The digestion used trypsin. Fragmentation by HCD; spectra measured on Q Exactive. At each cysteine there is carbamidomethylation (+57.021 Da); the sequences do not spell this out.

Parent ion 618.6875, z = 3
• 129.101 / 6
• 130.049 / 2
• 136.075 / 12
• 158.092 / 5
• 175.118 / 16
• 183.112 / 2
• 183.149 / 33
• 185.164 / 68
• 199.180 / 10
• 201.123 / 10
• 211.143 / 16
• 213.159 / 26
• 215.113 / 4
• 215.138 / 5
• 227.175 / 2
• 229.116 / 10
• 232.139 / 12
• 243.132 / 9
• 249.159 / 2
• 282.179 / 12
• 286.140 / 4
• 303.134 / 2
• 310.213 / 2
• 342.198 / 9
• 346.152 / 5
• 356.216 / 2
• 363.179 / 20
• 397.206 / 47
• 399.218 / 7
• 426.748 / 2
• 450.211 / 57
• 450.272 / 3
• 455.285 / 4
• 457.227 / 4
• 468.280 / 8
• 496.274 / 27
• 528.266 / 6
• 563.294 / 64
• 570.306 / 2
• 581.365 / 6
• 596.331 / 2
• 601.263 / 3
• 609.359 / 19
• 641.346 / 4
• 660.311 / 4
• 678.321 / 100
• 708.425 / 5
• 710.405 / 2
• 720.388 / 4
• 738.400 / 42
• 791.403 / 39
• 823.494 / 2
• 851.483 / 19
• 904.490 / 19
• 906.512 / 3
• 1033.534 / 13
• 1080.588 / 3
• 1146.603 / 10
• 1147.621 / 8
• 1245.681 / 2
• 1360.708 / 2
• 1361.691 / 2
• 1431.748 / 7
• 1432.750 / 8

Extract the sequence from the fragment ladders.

Given a precursor m/z of 618.6875 and a charge of 3+, the neutral mass equals 1853.041 Da.

From the C-terminus, the y series, with water plus one proton (19.018) as its origin:
y1 175.118: +156.100 = R
y2 232.139: +57.021 = G
y3 363.179: +131.040 = M
y4 450.211: +87.032 = S
y5 563.294: +113.083 = L/I
y6 678.321: +115.027 = D
y7 791.403: +113.082 = L/I
y8 904.490: +113.087 = L/I
y9 1033.534: +129.044 = E
y11 1245.681: +212.147 = possibly L/I + V
y12 1360.708: +115.027 = D
y13 1431.748: +71.040 = A
What remains between the final y ion and the whole peptide (MH+)? 422.30 = a stretch of undetermined residues

b series (read from the N-terminus; start 1.007, a proton):
b2 213.159: +212.152 = possibly L/I + V
b3 310.213: +97.054 = P
b? 609.359: +299.146 = possibly L/I + W
b? 708.425: +99.066 = V

Given the precursor mass, the b ion at 310.213 and the y ion at 1431.748 break bonds that are 113.09 apart: L/I
Given the precursor mass, the b ion at 708.425 and the y ion at 1033.534 break bonds that are 113.10 apart: L/I

Partial sequence: [212.152]PLADVLELLDLSMGR. L stands for leucine or isoleucine, which have the same mass.

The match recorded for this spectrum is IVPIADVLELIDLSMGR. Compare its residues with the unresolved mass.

IV weighs 212.152, for the gap of 212.152.
The peptide's calculated mass is 1853.033 Da.

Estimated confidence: 99%
Ions assigned: {"678.321": "y6", "185.164": "a2", "563.294": "y5", "450.211": "y4", "397.206": "int PIAD", "791.403": "y7", "183.149": "int PI-CO", "496.274": "int PIADV", "213.159": "b2", "363.179": "y3", "609.359": "b6", "904.490": "y8", "211.143": "int PI", "175.118": "y1", "1033.534": "y9", "232.139": "y2", "282.179": "int PIA", "229.116": "int ID", "199.180": "int LI-CO", "201.123": "int LS", "342.198": "int VLE", "243.132": "int LE", "1432.750": "y13 13C", "1431.748": "y13", "581.365": "a6", "215.138": "int LE-CO", "708.425": "b7", "158.092": "y1-NH3", "346.152": "y3-NH3", "215.113": "y2-NH3", "455.285": "int VLEL", "286.140": "int ADV", "457.227": "int DVLE", "660.311": "y6-H2O", "227.175": "int LI", "183.112": "int LS-H2O", "1245.681": "y11", "1360.708": "y12", "356.216": "int LEL", "310.213": "b3"}